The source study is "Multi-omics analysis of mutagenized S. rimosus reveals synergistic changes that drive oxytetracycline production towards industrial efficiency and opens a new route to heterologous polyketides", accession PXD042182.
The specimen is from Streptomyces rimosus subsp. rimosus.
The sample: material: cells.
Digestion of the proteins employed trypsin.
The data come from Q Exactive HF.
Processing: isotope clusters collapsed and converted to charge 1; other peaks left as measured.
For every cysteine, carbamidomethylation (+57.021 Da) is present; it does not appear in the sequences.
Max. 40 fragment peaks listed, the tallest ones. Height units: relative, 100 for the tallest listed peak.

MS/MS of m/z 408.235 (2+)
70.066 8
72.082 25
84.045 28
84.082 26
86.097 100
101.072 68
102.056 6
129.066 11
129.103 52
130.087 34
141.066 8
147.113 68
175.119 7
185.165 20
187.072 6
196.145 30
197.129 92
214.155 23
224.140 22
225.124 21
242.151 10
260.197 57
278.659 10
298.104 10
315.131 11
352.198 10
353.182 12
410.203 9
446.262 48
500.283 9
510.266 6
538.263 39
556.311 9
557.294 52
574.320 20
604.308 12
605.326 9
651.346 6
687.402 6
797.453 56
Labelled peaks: 147.113 [y1 +K], 260.197 [y2 +L], 446.262 [y4 +GE], 574.320 [y5 +Q], 687.402 [y6 +L], 242.151 [b2 +QL], 129.103 [y1-H2O], 130.087 [y1-NH3], 556.311 [y5-H2O], 557.294 [y5-NH3], 278.659 [y5-H2O^2], 224.140 [b2-H2O], 225.124 [b2-NH3], 352.198 [b3-H2O], 353.182 [b3-NH3], 410.203 [b4-NH3], 538.263 [b5-H2O], 651.346 [b6-H2O], 101.072 [a1], 214.155 [a2], 187.072 [GE internal], 315.131 [QGE internal], 84.045 [imm. E-H2O], 84.082 [imm. K-NH3], 86.097 [imm. L/I], 102.056 [imm. E]
Possible identities:
1. QLQGELK 99%
Calculated monoisotopic mass: 814.4549 Da
Explained intensity: 71%
Cleavages seen: 5 of 6
Stretches of unproven order: G4-E5